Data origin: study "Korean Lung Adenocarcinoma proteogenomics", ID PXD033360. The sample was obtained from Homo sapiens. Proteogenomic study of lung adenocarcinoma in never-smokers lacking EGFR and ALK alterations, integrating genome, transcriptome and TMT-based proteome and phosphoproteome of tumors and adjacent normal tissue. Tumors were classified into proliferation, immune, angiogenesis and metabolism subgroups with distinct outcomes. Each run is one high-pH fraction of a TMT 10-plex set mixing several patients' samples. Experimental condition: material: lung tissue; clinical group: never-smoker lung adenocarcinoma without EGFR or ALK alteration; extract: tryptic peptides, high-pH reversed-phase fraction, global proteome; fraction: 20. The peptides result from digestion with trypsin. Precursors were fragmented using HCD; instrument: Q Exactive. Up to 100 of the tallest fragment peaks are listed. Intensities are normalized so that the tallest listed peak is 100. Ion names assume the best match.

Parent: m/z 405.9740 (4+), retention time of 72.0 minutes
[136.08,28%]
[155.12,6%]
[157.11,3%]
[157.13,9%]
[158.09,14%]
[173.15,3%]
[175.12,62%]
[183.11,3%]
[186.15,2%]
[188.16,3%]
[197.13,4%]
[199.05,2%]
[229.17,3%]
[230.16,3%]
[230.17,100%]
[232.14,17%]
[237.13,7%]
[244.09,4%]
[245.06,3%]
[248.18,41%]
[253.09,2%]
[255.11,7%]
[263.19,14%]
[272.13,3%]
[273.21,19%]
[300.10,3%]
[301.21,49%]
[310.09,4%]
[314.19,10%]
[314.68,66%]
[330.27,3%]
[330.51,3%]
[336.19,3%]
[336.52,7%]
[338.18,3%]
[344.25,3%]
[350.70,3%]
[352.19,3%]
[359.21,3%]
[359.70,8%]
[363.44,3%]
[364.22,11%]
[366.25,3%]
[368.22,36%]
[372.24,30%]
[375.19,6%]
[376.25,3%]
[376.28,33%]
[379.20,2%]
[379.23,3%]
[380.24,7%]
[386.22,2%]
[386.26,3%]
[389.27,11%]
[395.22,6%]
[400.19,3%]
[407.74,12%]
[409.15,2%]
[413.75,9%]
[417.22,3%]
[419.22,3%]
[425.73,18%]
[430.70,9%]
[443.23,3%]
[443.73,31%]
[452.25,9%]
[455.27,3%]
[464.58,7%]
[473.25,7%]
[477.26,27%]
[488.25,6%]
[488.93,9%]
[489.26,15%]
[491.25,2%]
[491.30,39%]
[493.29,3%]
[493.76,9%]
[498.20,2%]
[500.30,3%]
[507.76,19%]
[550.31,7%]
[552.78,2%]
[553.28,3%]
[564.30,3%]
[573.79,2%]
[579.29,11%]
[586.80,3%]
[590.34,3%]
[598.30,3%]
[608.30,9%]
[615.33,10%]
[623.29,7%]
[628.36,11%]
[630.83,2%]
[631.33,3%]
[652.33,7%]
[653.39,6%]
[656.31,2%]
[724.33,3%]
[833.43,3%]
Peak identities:
* 175.12 = y1
* 368.22 = y5^2
* 425.73 = y6^2
* 336.19 = y7^3
* 417.22 = y9^3
* 301.21 = b1
* 372.24 = b2
* 500.30 = b3
* 615.33 = b4
* 386.22 = b5^2
* 443.73 = b6^2
* 507.76 = b7^2
* 564.30 = b8^2
* 157.11 = y1-H2O
* 158.09 = y1-NH3
* 314.19 = y2-NH3
* 477.26 = y3-NH3
* 590.34 = y4-NH3
* 359.70 = y5-NH3^2
* 833.43 = y6-NH3
* 552.78 = y8-NH3^2
* 652.33 = y10-NH3^2
* 598.30 = b4-NH3
* 273.21 = a1
* 344.25 = a2
* 400.19 = int QDR
* 136.08 = imm Y
* 230.17 = tag ion
* 553.28 = y8-NH3^2 iso1
Candidate sequences:
#1 [+229.1629]-AAQDRDQIYRR	0.99
Molecular formula: C65[13C]4H114N23[15N]O21 | Error: -1.6 ppm | Intensity explained: 48% | Protein match: Transformer-2 protein homolog beta (TRA2B, P62995) | Protein positions: 252-262